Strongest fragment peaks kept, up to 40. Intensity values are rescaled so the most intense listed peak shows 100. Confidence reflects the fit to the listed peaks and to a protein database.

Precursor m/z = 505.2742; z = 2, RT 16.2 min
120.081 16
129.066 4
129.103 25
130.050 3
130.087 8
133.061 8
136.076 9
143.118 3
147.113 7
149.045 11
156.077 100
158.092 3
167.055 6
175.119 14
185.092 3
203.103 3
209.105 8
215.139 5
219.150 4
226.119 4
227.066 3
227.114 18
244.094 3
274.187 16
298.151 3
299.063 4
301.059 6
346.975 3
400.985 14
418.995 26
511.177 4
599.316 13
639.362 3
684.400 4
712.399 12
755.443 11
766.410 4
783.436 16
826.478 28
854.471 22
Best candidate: RLEAELAAH
How sure: 0.98
Theoretical neutral mass: 1008.5352 Da
Precursor mass error: -1.4 ppm
Explained intensity: 53%
Cleavages seen: 4 of 8
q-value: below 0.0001
Organism: Mus musculus
Specificity: one end was not made by the enzyme
Residues whose order the peaks leave open: R1-E5
Fragment annotation:
120.081 16 none
129.066 4 none
129.103 25 none
130.050 3 none
130.087 8 none
133.061 8 none
136.076 9 none
143.118 3 none
147.113 7 none
149.045 11 none
156.077 100 y1
158.092 3 none
167.055 6 none
175.119 14 none
185.092 3 none
203.103 3 none
209.105 8 y2-H2O
215.139 5 none
219.150 4 none
226.119 4 none
227.066 3 none
227.114 18 y2
244.094 3 none
274.187 16 none
298.151 3 y3
299.063 4 none
301.059 6 none
346.975 3 none
400.985 14 none
418.995 26 none
511.177 4 none
599.316 13 b5
639.362 3 none
684.400 4 a6
712.399 12 b6
755.443 11 a7
766.410 4 b7-NH3
783.436 16 b7
826.478 28 a8
854.471 22 b8

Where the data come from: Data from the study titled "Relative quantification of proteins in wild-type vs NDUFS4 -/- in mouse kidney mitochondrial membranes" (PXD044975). Sample species: Mus musculus. Kidney mitochondrial membranes (20 µg) digested with trypsin in 0.5% deoxycholate for 48 h; deoxycholate removed by ethyl acetate extraction; nano C18 reverse-phase LC, 84 min gradient; Q Exactive Plus, HCD top-10 DDA, label-free. Sample details: material: kidney mitochondrial membranes; genotype: wild type; health: healthy; time: age 4-5 weeks. The peptides come from proteins digested with trypsin. The experiment used HCD for fragmentation.